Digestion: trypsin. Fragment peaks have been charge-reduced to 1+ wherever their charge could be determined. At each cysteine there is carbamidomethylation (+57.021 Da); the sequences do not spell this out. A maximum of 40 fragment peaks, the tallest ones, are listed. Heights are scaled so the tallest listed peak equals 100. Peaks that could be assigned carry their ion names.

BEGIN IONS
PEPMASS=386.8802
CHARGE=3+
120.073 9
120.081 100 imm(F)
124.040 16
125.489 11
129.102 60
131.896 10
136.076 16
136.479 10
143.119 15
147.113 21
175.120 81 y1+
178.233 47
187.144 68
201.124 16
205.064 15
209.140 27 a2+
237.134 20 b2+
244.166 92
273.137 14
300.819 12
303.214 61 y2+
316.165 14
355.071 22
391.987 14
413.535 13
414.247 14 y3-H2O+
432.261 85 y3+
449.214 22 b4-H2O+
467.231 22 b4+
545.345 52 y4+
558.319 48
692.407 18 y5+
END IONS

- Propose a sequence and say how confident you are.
  HVETFLEKR
How sure: 99%
Also possible: nothing close

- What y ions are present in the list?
  y1, y2, y3, y4 and y5.

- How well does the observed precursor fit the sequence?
  The computed m/z is 386.8804; the error is therefore -0.5 ppm.

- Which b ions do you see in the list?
  b2 and b4.